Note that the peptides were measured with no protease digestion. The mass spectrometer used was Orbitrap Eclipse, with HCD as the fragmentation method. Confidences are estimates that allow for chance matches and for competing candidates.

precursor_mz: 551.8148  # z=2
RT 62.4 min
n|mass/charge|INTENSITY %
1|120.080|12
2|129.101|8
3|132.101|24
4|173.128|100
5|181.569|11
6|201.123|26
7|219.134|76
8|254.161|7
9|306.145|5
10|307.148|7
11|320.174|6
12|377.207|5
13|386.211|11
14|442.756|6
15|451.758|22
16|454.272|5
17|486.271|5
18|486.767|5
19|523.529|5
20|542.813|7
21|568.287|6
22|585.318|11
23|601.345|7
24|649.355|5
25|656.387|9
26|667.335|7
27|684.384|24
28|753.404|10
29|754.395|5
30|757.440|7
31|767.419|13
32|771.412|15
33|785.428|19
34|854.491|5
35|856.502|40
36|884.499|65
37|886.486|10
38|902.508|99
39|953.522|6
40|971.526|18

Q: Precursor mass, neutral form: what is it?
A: Applying (m/z − 1.00728) × 2 yields 1101.615 Da.

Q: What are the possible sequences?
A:
1. SLPRFPSVSL (prob. 0.99)

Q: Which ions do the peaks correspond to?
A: [(132.101, "y1"), (219.134, "y2"), (649.355, "y6"), (902.508, "y8"), (451.758, "y8^2"), (201.123, "b2"), (454.272, "b4"), (601.345, "b5"), (785.428, "b7"), (884.499, "b8"), (442.756, "b8^2"), (971.526, "b9"), (486.271, "b9^2"), (767.419, "b7-H2O"), (953.522, "b9-H2O"), (173.128, "a2"), (757.440, "a7"), (856.502, "a8"), (542.813, "precursor-H2O^2"), (254.161, "int. PR"), (684.384, "int. PRFPSV"), (120.080, "F immonium")]

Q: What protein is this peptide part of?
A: Proline-rich protein 4 (PRR4, Q16378), residues 103 to 112.

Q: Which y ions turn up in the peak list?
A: y1, y2, y6 and y8.

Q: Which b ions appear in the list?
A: b2, b4, b5, b7, b8 and b9.